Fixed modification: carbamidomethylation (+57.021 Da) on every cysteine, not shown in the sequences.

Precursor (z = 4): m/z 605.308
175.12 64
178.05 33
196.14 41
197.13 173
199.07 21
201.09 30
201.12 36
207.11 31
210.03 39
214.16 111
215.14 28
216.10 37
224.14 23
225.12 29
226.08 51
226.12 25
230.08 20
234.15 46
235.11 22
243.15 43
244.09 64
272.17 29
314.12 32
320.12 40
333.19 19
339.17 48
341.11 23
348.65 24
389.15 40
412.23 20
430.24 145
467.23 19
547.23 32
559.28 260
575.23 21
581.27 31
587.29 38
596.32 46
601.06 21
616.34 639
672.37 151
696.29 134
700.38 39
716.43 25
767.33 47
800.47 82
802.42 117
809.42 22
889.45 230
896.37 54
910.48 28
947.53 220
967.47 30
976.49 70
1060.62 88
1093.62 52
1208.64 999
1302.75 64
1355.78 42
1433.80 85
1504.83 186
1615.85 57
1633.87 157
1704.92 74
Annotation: 175.12 y1+ +R | 272.17 y2+ +P | 430.24 y4+ +GT | 559.28 y5+ +E | 672.37 y6+ +I | 800.47 y7+ +K | 947.53 y8+ +F | 1060.62 y9+ +I | 1302.75 y11+ +NK | 1433.80 y12+ +M | 1504.83 y13+ +A | 1633.87 y14+ +E | 1704.92 y15+ +A | 910.48 y16++ +D | 412.23 y4-H2O+ | 207.11 y4-NH3++ | 1615.85 y14-H2O+ | 224.14 b2-H2O+ | 225.12 b2-NH3+ | 339.17 b3-NH3+ | 467.23 b4-H2O+ | 581.27 b5-H2O+ | 696.29 b6-H2O+ | 767.33 b7-H2O+ | 896.37 b8-H2O+ | 214.16 a2+ | 601.06 p-NH3++++ | 201.09 AE internal | 216.10 NE-CO internal | 226.08 NE-H2O internal | 230.08 ND internal | 243.15 NK internal | 244.09 NE internal
Rank 1: QINENDAEAMNKIFKIEGTPR
Assignment confidence: 0.99
Modifications: none; Elemental formula: C103H168N30O35S; Monoisotopic mass: 2417.2009 Da; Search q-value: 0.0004

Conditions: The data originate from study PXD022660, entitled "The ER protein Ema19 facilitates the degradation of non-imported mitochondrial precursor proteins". Species in the dataset: Chlamydomonas reinhardtii and Saccharomyces cerevisiae. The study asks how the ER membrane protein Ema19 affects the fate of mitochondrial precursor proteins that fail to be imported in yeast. The sample: material: cell lysate; medium: full medium with 2% glucose; extract: GFP-Trap co-immunoprecipitation, on-bead tryptic digest. Protease used: trypsin. The data come from Q Exactive HF. Peaks come from MaxQuant's processed lists, in which most multiply charged fragments are given as 1+.